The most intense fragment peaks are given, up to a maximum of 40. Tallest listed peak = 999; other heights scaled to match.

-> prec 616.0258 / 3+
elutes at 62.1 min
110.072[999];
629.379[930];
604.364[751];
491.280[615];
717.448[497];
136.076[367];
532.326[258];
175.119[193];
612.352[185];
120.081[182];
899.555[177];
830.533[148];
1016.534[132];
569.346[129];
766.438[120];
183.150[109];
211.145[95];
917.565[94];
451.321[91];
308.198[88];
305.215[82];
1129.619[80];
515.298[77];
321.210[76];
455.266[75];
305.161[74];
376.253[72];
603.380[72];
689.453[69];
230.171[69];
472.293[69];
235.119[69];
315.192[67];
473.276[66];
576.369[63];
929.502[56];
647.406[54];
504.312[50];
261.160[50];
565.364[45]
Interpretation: [+304.2071]-ADLILSYHPPIFR
Confidence: 99%
Other candidates: none close
Chemical formula: C82[13C]7H137N19[15N]2O21 | Theoretical neutral mass: 1845.0473 Da | Mass error: +4.5 ppm | Intensity explained: 90% | Bonds covered: 10 of 12 | Measured neutral mass: 1845.056 Da
Annotation: 175.119 [y1], 532.326 [y4], 629.379 [y5], 315.192 [y5²⁺], 766.438 [y6], 929.502 [y7], 1016.534 [y8], 1129.619 [y9], 376.253 [b1], 491.280 [b2], 604.364 [b3], 717.448 [b4], 830.533 [b5], 917.565 [b6], 305.161 [y2-NH3], 515.298 [y4-NH3], 612.352 [y5-NH3], 899.555 [b6-H2O], 576.369 [a3], 689.453 [a4], 183.150 [int. PI-CO], 211.145 [int. PI], 235.119 [int. HP], 261.160 [int. IF], 308.198 [int. PPI], 455.266 [int. PPIF], 110.072 [immonium H], 120.081 [immonium F], 136.076 [immonium Y], 305.215 [intact tag]

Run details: The sample originates from Homo sapiens. Sample conditions: strain: PC3; fraction: 18. Protein digestion was performed with trypsin. Instrument: Q Exactive; fragmentation: HCD.